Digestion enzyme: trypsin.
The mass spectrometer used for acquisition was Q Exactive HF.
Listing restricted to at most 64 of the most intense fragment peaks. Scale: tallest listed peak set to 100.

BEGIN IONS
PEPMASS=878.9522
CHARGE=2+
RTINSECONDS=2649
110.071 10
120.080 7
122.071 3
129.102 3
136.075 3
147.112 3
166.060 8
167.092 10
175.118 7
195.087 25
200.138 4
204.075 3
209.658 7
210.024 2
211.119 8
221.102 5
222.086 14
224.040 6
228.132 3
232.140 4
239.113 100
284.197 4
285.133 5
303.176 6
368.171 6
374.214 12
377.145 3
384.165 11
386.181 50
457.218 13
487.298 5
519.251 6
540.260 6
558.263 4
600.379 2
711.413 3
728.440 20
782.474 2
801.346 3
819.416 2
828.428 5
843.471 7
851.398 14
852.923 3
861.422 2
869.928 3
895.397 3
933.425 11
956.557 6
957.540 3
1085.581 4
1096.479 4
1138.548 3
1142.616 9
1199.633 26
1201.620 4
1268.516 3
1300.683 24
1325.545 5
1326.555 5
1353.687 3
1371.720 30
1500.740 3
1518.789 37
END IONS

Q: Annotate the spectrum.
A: H immonium 110.071 | F immonium 120.080 | y1 175.118 | a2 211.119 | b2-H2O 221.102 | y2 232.140 | b2 239.113 | internal HF 285.133 | y3 303.176 | b3-H2O 368.171 | y4 374.214 | b3 386.181 | b4 457.218 | y5 487.298 | b5-H2O 540.260 | b5 558.263 | y6 600.379 | y7-NH3 711.413 | y7 728.440 | b8 801.346 | y16-H2O^2 819.416 | y16^2 828.428 | y8 843.471 | y9 956.557 | y10 1085.581 | y11 1142.616 | y12 1199.633 | y13 1300.683 | y14 1371.720 | y15 1518.789

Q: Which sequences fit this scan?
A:
* THFATGGELDQLLAAGR [99%]

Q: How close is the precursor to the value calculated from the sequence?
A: Taking 878.9525 as the calculated m/z, the error equals -0.3 ppm.

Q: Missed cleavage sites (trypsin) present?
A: No missed cleavages.

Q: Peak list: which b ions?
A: b2, b3, b4, b5 and b8.